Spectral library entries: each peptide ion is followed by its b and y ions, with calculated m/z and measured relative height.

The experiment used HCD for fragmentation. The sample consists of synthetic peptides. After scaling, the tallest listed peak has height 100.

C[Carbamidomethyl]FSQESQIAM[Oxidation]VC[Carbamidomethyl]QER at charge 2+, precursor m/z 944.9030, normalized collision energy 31
175.119 [17] y1
304.162 [18] y2
308.106 [49] b2
395.138 [36] b3
432.220 [7] y3
523.197 [8] b4
592.251 [57] y4
652.240 [17] b5
691.319 [47] y5
838.355 [34] y6
867.330 [5] b7
909.392 [100] y7
1022.476 [34] y8
1051.451 [5] b9
1150.534 [23] y9
1237.566 [51] y10
1366.609 [29] y11
1494.667 [6] y12
1581.700 [8] y13

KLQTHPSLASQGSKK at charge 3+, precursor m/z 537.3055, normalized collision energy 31
147.113 [28] y1
275.208 [9] y2
304.679 [7] b5 2+
353.206 [9] b6 2+
396.722 [24] b7 2+
419.261 [20] y4
453.256 [11] y9 2+
488.782 [15] b9 2+
501.783 [100] y10 2+
532.298 [30] b10 2+
547.320 [7] y5
570.312 [10] y11 2+
608.352 [78] b5
634.352 [26] y6
684.865 [11] y13 2+
705.404 [39] b6
741.407 [52] y14 2+
818.473 [24] y8
905.520 [27] b8
1002.558 [29] y10

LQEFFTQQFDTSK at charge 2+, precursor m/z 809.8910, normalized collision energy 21
147.113 [6] y1
234.145 [7] y2
242.150 [71] b2
335.193 [12] y3
371.193 [41] b3
450.219 [12] y4
518.261 [19] b4
551.264 [3] y9 2+
597.288 [15] y5
665.329 [14] b5
689.320 [14] y11 2+
725.346 [20] y6
753.349 [20] y12 2+
766.377 [5] b6
853.405 [19] y7
894.436 [6] b7
954.453 [55] y8
1022.494 [7] b8
1101.521 [53] y9
1169.563 [6] b9
1248.589 [52] y10
1284.589 [7] b10
1377.632 [100] y11
1385.637 [3] b11

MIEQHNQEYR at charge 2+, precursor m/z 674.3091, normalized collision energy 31
175.119 [22] y1
245.132 [49] b2
338.182 [61] y2
374.174 [19] b3
423.696 [38] y6 2+
467.225 [12] y3
487.726 [11] y7 2+
502.233 [7] b4
552.247 [40] y8 2+
595.283 [26] y4
608.789 [30] y9 2+
639.292 [11] b5
709.326 [85] y5
753.335 [6] b6
846.385 [100] y6
881.393 [5] b7
974.444 [50] y7
1010.436 [12] b8
1103.486 [91] y8
1173.499 [3] b9
1216.571 [9] y9

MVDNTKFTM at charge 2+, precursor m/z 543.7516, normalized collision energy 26
150.058 [21] y1
231.116 [45] b2
251.106 [13] y2
346.143 [8] b3
398.174 [2] y3
469.226 [7] b8 2+
478.231 [4] y8 2+
526.269 [8] y4
561.234 [3] b5
627.317 [8] y5
689.329 [5] b6
741.360 [13] y6
836.397 [10] b7
856.387 [100] y7
937.445 [15] b8
955.455 [22] y8

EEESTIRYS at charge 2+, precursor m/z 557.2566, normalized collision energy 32
106.050 [5] y1
259.092 [23] b2
269.113 [10] y2
320.177 [3] y5 2+
425.214 [58] y3
538.298 [54] y4
639.346 [65] y5
726.378 [100] y6
845.400 [5] b7
855.421 [83] y7
984.463 [6] y8

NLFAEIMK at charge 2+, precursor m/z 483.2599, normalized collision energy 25
147.113 [7] y1
228.134 [24] b2
278.153 [6] y2
369.696 [4] y6 2+
375.203 [6] b3
391.237 [4] y3
426.238 [5] y7 2+
520.280 [4] y4
591.317 [28] y5
738.385 [100] y6
851.470 [3] y7

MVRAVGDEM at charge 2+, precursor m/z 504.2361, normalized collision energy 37
150.058 [43] y1
231.116 [3] b2
279.101 [2] y2
387.217 [10] b3
458.254 [9] b4
557.323 [9] b5
614.344 [6] b6
729.371 [100] b7
777.356 [7] y7
858.414 [17] b8
876.424 [4] y8